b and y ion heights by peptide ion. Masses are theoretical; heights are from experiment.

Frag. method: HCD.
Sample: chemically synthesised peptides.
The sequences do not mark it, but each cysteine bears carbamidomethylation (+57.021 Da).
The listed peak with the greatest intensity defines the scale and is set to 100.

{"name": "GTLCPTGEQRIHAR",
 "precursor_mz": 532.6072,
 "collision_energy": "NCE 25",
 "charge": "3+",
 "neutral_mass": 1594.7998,
 "mass_to_charge": [159.076, 175.119, 272.160, 390.733, 432.191, 483.765, 534.289, 582.815, 662.831, 687.313, 719.373],
 "h": [3.4, 0.5, 2.0, 1.2, 4.6, 1.2, 1.8, 100.0, 42.7, 0.4, 14.6],
 "assignment": ["b2", "y1", "b3", "y6 2+", "b4", "y8 2+", "y9 2+", "y10 2+", "y11 2+", "b7", "y12 2+"]}

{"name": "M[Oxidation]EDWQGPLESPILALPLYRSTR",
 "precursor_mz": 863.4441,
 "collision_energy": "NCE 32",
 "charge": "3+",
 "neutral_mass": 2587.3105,
 "mass_to_charge": [175.119, 277.085, 392.112, 446.754, 578.192, 700.425, 743.941, 808.462, 865.004, 913.530, 942.041, 1006.070, 1099.110, 1156.624],
 "h": [14.5, 16.0, 27.2, 4.4, 7.9, 7.7, 14.8, 9.6, 5.7, 39.4, 100.0, 28.8, 12.0, 7.3],
 "assignment": ["y1", "b2", "b3", "y7 2+", "b4", "y12 2+", "y13 2+", "y14 2+", "y15 2+", "y16 2+", "y17 2+", "y18 2+", "y19 2+", "y20 2+"]}

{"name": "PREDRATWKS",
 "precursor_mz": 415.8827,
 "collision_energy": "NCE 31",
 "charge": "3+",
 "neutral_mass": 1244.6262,
 "mass_to_charge": [106.050, 234.145, 254.161, 261.140, 327.670, 363.188, 374.709, 383.204, 413.712, 420.224, 432.222, 498.231, 506.752, 570.799, 826.417],
 "h": [33.4, 7.3, 7.8, 1.3, 14.0, 3.7, 2.5, 9.9, 61.4, 2.7, 3.5, 23.9, 100.0, 81.9, 2.6],
 "assignment": ["y1", "y2", "b2", "y4 2+", "b5 2+", "b6 2+", "y6 2+", "b3", "b7 2+", "y3", "y7 2+", "b4", "b8 2+", "b9 2+", "b7"]}

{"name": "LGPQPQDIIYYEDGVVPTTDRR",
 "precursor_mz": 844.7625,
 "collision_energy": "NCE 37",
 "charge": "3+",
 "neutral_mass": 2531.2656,
 "mass_to_charge": [166.114, 171.113, 175.119, 268.166, 331.220, 373.201, 396.224, 422.735, 500.780, 558.294, 704.347, 745.395, 785.878, 842.420, 844.464, 898.963, 1000.553],
 "h": [27.8, 10.3, 81.4, 8.1, 100.0, 25.5, 24.1, 8.6, 86.9, 10.4, 15.1, 25.7, 20.9, 19.9, 25.1, 42.2, 28.7],
 "assignment": ["y2 2+", "b2", "y1", "b3", "y2", "y6 2+", "b4", "y7 2+", "y9 2+", "y10 2+", "y12 2+", "y6", "y13 2+", "y14 2+", "y7", "y15 2+", "y9"]}

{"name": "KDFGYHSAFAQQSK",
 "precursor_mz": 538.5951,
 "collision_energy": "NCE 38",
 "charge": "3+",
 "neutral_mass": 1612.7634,
 "mass_to_charge": [147.113, 234.145, 244.129, 306.145, 354.687, 362.203, 374.674, 391.198, 418.190, 448.219, 453.709, 490.262, 502.251, 527.243, 561.299, 562.762, 611.282, 612.294, 626.791, 685.828, 690.820, 708.367, 734.336, 743.341, 748.341, 779.405, 835.373, 866.437, 906.410, 1003.496, 1053.479, 1124.516, 1223.580, 1252.575],
 "h": [56.8, 100.0, 36.6, 23.9, 2.3, 50.0, 40.2, 9.7, 32.6, 8.6, 18.8, 30.0, 38.3, 28.2, 81.3, 23.8, 76.1, 35.5, 5.7, 14.6, 2.8, 74.1, 19.9, 17.1, 15.0, 54.8, 6.5, 88.1, 10.8, 23.9, 6.0, 21.0, 3.3, 4.3],
 "assignment": ["y1", "y2", "b2", "b5 2+", "y6 2+", "y3", "b6 2+", "b3", "b7 2+", "b4", "b8 2+", "y4", "y9 2+", "b9 2+", "y5", "b10 2+", "b5", "y11 2+", "b11 2+", "y12 2+", "b12 2+", "y6", "b13 2+", "y13 2+", "b6", "y7", "b7", "y8", "b8", "y9", "b9", "b10", "y11", "b11"]}

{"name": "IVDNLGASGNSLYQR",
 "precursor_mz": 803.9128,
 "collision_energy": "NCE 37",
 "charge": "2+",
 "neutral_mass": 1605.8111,
 "mass_to_charge": [175.119, 213.160, 303.178, 328.187, 442.230, 466.241, 555.314, 579.325, 666.357, 780.400, 837.421, 924.453, 995.490, 1052.512, 1165.596, 1279.639, 1394.666],
 "h": [68.4, 24.5, 8.2, 9.8, 7.9, 17.3, 6.9, 6.5, 12.6, 5.9, 18.2, 39.6, 25.5, 100.0, 12.6, 9.7, 18.6],
 "assignment": ["y1", "b2", "y2", "b3", "b4", "y3", "b5", "y4", "y5", "y6", "y7", "y8", "y9", "y10", "y11", "y12", "y13"]}

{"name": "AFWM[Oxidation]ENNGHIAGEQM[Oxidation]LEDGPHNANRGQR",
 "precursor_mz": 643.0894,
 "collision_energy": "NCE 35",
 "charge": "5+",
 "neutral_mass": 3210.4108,
 "mass_to_charge": [175.119, 219.113, 303.178, 318.166, 350.516, 351.194, 360.199, 369.524, 405.192, 407.866, 408.215, 450.880, 476.745, 488.575, 525.271, 537.587, 552.222, 552.228, 553.782, 580.273, 608.764, 611.295, 675.817, 732.359, 749.354, 768.361, 805.876, 806.376, 869.906, 962.938, 998.442, 998.456, 1054.998, 1106.556],
 "h": [10.0, 10.7, 3.8, 2.8, 2.2, 2.3, 2.1, 9.0, 4.6, 2.9, 6.4, 1.1, 3.8, 2.2, 9.4, 0.9, 5.9, 5.9, 100.0, 1.8, 1.3, 36.6, 36.5, 25.9, 1.4, 1.4, 4.6, 4.8, 1.7, 2.5, 4.2, 4.2, 1.9, 1.8],
 "assignment": ["y1", "b2", "y2", "y8 3+", "y9 3+", "y6 2+", "y3", "y10 3+", "b3", "y11 3+", "y7 2+", "y12 3+", "y8 2+", "y13 3+", "y9 2+", "y14 3+", "b9 2+", "b4", "y10 2+", "y15 3+", "b10 2+", "y11 2+", "y12 2+", "y13 2+", "y20 3+", "y21 3+", "y14 2+", "y22 3+", "y15 2+", "y17 2+", "y26 3+", "y18 2+", "y19 2+", "y10"]}

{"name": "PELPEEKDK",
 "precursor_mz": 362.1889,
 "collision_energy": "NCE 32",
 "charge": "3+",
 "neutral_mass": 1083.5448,
 "mass_to_charge": [147.113, 227.103, 262.140, 340.187, 373.190, 390.235, 519.277, 648.320, 745.373],
 "h": [33.8, 100.0, 34.0, 68.9, 40.4, 19.9, 23.7, 20.7, 34.5],
 "assignment": ["y1", "b2", "y2", "b3", "y6 2+", "y3", "y4", "y5", "y6"]}

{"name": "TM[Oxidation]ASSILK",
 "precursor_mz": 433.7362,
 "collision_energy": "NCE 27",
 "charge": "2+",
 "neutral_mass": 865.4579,
 "mass_to_charge": [147.113, 249.090, 260.197, 320.127, 373.281, 383.212, 407.159, 460.313, 494.192, 547.345, 607.276, 618.382, 720.360, 765.417],
 "h": [17.0, 25.1, 13.2, 4.7, 2.1, 12.4, 1.7, 4.5, 0.9, 18.7, 1.7, 100.0, 0.6, 14.3],
 "assignment": ["y1", "b2", "y2", "b3", "y3", "y7 2+", "b4", "y4", "b5", "y5", "b6", "y6", "b7", "y7"]}